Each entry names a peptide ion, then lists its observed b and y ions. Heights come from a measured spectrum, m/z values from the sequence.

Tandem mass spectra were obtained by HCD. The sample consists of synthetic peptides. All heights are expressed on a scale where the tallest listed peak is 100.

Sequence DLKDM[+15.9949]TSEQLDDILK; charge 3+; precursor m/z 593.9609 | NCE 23
    147.113/32 y_1
    229.118/39 b_2
    260.197/21 y_2
    310.141/5 b_5++
    357.213/6 b_3
    358.713/16 y_6++
    360.665/23 b_6++
    373.281/9 y_3
    404.181/24 b_7++
    422.742/41 y_7++
    468.703/38 b_8++
    472.240/5 b_4
    487.264/16 y_8++
    488.308/15 y_4
    530.780/14 y_9++
    532.732/50 b_9++
    581.304/6 y_10++
    589.274/20 b_10++
    603.335/100 y_5
    619.276/17 b_5
    646.787/2 b_11++
    704.301/8 b_12++
    712.335/3 y_12++
    716.419/100 y_6
    720.323/31 b_6
    760.843/5 b_13++
    776.382/32 y_13++
    807.355/20 b_7
    817.385/3 b_14++
    844.477/72 y_7
    936.398/20 b_8
    973.520/39 y_8
    1060.552/8 y_9
    1064.456/14 b_9

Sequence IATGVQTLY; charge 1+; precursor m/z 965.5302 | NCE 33
    182.081/30 y_1
    185.128/31 b_2
    286.176/26 b_3
    295.165/30 y_2
    343.198/100 b_4
    396.213/8 y_3
    442.266/98 b_5
    524.271/22 y_4
    570.325/44 b_6
    623.340/2 y_5
    671.372/54 b_7
    781.409/4 y_7
    784.456/12 b_8

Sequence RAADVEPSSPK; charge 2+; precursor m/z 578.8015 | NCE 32
    147.113/10 y_1
    244.166/100 y_2
    299.183/1 b_3
    321.664/2 b_6++
    331.198/17 y_3
    370.190/2 b_7++
    414.210/33 b_4
    418.230/2 y_4
    513.278/7 b_5
    515.282/42 y_5
    642.321/73 b_6
    644.325/2 y_6
    739.373/3 b_7
    743.393/16 y_7
    826.405/15 b_8
    913.437/68 b_9
    929.457/1 y_9
    1000.495/4 y_10

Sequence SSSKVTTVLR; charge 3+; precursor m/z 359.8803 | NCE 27
    175.071/29 b_2
    175.119/42 y_1
    194.139/4 y_3++
    244.663/2 y_4++
    288.203/88 y_2
    295.187/2 y_5++
    387.271/68 y_3
    390.198/5 b_4
    408.769/20 y_7++
    452.285/27 y_8++
    488.319/67 y_4
    489.267/10 b_5
    495.801/38 y_9++
    589.367/100 y_5
    688.435/93 y_6
    691.362/7 b_7
    816.530/5 y_7

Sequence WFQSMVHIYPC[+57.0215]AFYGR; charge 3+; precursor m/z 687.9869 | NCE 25
    175.119/8 y_1
    334.155/18 b_2
    435.700/42 y_7++
    458.710/3 b_7++
    515.252/4 b_8++
    517.232/12 y_8++
    613.309/6 y_5
    642.303/18 y_10++
    757.358/5 y_12++
    773.340/4 y_6
    800.874/50 y_13++
    864.903/100 y_14++
    870.393/49 y_7
    938.437/51 y_15++
    1033.456/25 y_8
    1146.540/13 y_9
    1192.561/5 b_9

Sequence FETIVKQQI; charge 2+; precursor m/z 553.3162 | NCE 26
    132.102/10 y_1
    260.160/4 y_2
    277.118/92 b_2
    364.737/2 y_6++
    378.166/32 b_3
    388.219/8 y_3
    415.261/3 y_7++
    423.740/3 b_7++
    487.769/6 b_8++
    491.250/6 b_4
    516.314/34 y_4
    590.318/5 b_5
    615.382/63 y_5
    718.413/1 b_6
    728.466/26 y_6
    829.514/100 y_7
    846.472/10 b_7
    958.557/8 y_8
    974.531/10 b_8

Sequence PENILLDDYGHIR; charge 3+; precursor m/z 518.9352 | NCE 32
    175.119/22 y_1
    213.135/18 y_3++
    227.103/43 b_2
    241.645/15 y_4++
    288.203/21 y_2
    323.177/37 y_5++
    341.146/73 b_3
    380.690/16 y_6++
    425.262/23 y_3
    438.204/19 y_7++
    454.230/80 b_4
    482.283/100 y_4
    494.746/20 y_8++
    551.288/20 y_9++
    567.314/39 b_5
    607.830/4 y_10++
    645.347/64 y_5
    664.852/5 y_11++
    680.398/5 b_6
    729.373/4 y_12++
    760.374/45 y_6
    795.425/4 b_7
    875.401/88 y_7
    910.452/10 b_8
    988.485/53 y_8
    1101.569/33 y_9
    1214.653/3 y_10

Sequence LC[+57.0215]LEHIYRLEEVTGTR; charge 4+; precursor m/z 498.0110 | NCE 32
    175.119/4 y_1
    217.622/2 y_4++
    274.122/13 b_2
    276.167/1 y_2
    327.157/2 b_5++
    333.188/11 y_3
    387.206/2 b_3
    434.236/20 y_4
    486.247/3 b_11+++
    491.932/27 y_12+++
    516.249/1 b_4
    530.791/4 y_9++
    533.304/5 y_5
    534.946/6 y_13+++
    543.282/2 b_8++
    572.641/23 y_14+++
    605.642/1 b_15+++
    612.323/36 y_10++
    625.984/100 y_15+++
    653.308/5 b_5
    662.347/5 y_6
    664.345/5 b_10++
    668.865/33 y_11++
    728.866/14 b_11++
    737.394/30 y_12++
    778.401/2 b_12++
    791.389/2 y_7
    801.915/26 y_13++
    858.457/2 y_14++
    904.473/2 y_8

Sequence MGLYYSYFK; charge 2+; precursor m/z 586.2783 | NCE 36
    147.113/47 y_1
    189.069/100 b_2
    294.181/89 y_2
    302.153/39 b_3
    354.174/4 y_5++
    457.245/40 y_3
    544.277/67 y_4
    707.340/64 y_5
    870.403/60 y_6
    983.487/11 y_7
    1040.509/37 y_8

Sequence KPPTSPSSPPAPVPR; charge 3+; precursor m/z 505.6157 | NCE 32
    175.119/2 y_1
    226.155/5 b_2
    234.650/10 y_4++
    272.172/8 y_2
    304.674/1 b_6++
    318.695/20 y_6++
    323.208/1 b_3
    367.221/99 y_7++
    371.240/2 y_3
    440.232/5 b_9++
    468.293/58 y_4
    488.759/2 b_10++
    511.287/8 b_5
    539.330/17 y_5
    636.383/100 y_6
    695.372/6 b_7
    733.436/15 y_7
    782.404/51 b_8
    820.468/2 y_8
    1047.547/2 b_11

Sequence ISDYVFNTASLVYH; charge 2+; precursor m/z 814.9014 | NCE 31
    156.077/74 y_1
    201.123/21 b_2
    316.150/84 b_3
    319.140/71 y_2
    418.208/37 y_3
    479.214/35 b_4
    531.293/14 y_4
    578.282/13 b_5
    618.325/26 y_5
    689.362/26 y_6
    790.409/24 y_7
    904.452/45 y_8
    1051.521/100 y_9
    1150.589/32 y_10
    1313.652/5 y_11
    1428.679/6 y_12
    1515.711/7 y_13